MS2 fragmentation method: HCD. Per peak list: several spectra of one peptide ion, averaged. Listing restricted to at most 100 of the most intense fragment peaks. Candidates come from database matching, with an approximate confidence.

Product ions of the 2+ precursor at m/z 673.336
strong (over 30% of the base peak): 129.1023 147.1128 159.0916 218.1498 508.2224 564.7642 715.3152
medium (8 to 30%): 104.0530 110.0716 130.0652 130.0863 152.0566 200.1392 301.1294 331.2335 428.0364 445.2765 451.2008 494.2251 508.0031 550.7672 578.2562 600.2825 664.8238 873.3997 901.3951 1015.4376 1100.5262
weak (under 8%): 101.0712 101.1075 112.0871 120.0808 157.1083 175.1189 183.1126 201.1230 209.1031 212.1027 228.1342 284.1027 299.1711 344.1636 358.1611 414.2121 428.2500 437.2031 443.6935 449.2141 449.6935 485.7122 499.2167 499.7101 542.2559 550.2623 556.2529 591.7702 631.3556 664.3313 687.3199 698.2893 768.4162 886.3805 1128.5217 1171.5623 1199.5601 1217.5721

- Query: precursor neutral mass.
  Using (m/z − 1.00728) × 2, the mass is 1344.657 Da.

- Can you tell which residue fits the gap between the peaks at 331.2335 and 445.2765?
  A gap of 114.0430 fits asparagine (N), residue mass 114.0429.

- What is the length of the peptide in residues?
  Residues: 10.

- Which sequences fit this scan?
  RYEEHWNLAK
Conf.: 99%

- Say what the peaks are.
  - b7²⁺, 508.2224
- b5, 715.3152
- y1-H2O, 129.1023
- imm. W, 159.0916
- b8²⁺, 564.7642
- y1, 147.1128
- y2, 218.1498
- imm. H, 110.0716
- y1-NH3, 130.0863
- b6²⁺, 451.2008
- y3, 331.2335
- b4, 578.2562
- b7, 1015.4376
- a8, 1100.5262
- y4, 445.2765
- b9²⁺, 600.2825
- b6, 901.3951
- y2-H2O, 200.1392
- precursor-NH3²⁺, 664.8238
- a6, 873.3997
- internal WN, 301.1294
- b5²⁺, 358.1611
- b8, 1128.5217
- b7-NH3²⁺, 499.7101
- b3, 449.2141
- b9, 1199.5601
- internal NL, 228.1342
- a5, 687.3199
- y5, 631.3556
- b8-NH3²⁺, 556.2529
- y9-H2O, 1171.5623
- internal WNL, 414.2121
- y2-NH3, 201.1230
- b9-NH3²⁺, 591.7702
- y4-NH3, 428.2500
- b5-NH3, 698.2893
- b7-H2O²⁺, 499.2167
- a4, 550.2623
- internal NLA, 299.1711
- y6, 768.4162
- precursor-H2O²⁺, 664.3313
- imm. R-NH3, 112.0871
- imm. K, 101.1075

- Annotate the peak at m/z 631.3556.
  What appears at m/z 631.3556 is y5, namely the last 5 residues (WNLAK), charge 1+.

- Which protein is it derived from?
  Phenylalanine--tRNA ligase beta subunit (pheT, P07395), residues 600 to 609.

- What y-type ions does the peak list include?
  y1, y2, y3, y4, y5 and y6.